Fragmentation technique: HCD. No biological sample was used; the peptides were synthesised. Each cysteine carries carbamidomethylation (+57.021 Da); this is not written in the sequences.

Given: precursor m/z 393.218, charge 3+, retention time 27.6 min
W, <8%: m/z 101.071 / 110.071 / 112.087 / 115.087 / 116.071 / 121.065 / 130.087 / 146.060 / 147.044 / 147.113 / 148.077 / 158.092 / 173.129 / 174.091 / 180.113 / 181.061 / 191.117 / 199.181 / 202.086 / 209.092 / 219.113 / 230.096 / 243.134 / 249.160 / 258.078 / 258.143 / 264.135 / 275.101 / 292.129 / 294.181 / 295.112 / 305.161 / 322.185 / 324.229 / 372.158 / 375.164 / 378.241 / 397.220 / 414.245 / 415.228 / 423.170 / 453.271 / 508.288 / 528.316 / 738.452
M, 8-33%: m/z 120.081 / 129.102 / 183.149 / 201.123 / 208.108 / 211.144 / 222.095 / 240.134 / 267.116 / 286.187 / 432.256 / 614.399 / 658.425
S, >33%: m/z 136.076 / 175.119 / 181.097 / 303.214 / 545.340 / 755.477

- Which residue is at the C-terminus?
  Arginine (R)

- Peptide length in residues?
  The peptide has 9 residues.

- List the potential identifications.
  MYQPLLEKR (prob. 99%)

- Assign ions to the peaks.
  101.071	imm Q
112.087	imm R-NH3
136.076	imm Y
158.092	y(1)-NH3
175.119	y(1)
183.149	int PL-CO
211.144	int PL
240.134	int EK-H2O
243.134	int LE
258.143	int EK
264.135	int YQ-CO
267.116	a(2)
286.187	y(2)-NH3
292.129	int YQ
295.112	b(2)
303.214	y(2)
324.229	int PLL
378.241	y(6)++
414.245	y(3)-H2O
415.228	y(3)-NH3
423.170	b(3)
432.256	y(3)
453.271	int PLLE
528.316	y(4)-NH3
545.340	y(4)
658.425	y(5)
738.452	y(6)-NH3
755.477	y(6)

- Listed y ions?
  y1, y2, y3, y4, y5 and y6.

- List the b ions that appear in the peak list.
  b2 and b3.